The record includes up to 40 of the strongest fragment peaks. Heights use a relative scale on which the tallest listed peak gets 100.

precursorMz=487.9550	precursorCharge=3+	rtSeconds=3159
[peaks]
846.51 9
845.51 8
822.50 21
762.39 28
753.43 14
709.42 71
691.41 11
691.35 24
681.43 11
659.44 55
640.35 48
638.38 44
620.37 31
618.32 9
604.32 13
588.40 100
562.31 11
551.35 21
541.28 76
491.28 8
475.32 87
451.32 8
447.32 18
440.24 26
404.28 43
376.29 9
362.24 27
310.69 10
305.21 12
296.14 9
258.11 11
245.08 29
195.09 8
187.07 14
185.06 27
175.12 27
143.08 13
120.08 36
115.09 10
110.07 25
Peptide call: (+304.21)-VFSALVTGHAR 0.99
Mods: a TMTpro tag on the N-terminus
Calculated monoisotopic mass: 1460.8424 Da
Bonds covered: 8 of 10
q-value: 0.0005
Source protein: Leucine-rich PPR motif-containing protein, mitochondrial (LRPPRC, P42704)
Protein positions: 234-244
Protein's organism: Homo sapiens
Assignments:
m/z 110.07: imm(H)
m/z 120.08: imm(F)
m/z 175.12: y1
m/z 195.09: int. GH
m/z 296.14: int. TGH
m/z 305.21: whole tag
m/z 376.29: a1
m/z 404.28: b1
m/z 440.24: y4
m/z 541.28: y5
m/z 551.35: b2
m/z 620.37: b3-H2O
m/z 638.38: b3
m/z 640.35: y6
m/z 681.43: a4
m/z 691.41: b4-H2O
m/z 709.42: b4
m/z 753.43: y7
m/z 822.50: b5

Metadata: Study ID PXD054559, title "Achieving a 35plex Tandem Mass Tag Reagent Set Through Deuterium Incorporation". Origin (species): Homo sapiens. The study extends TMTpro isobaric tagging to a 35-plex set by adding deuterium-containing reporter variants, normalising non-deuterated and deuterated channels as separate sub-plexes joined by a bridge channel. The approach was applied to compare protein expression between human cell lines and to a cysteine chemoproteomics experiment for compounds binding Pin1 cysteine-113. Recorded for this sample: material: cells. Protein digestion was performed with trypsin. Fragmentation by HCD.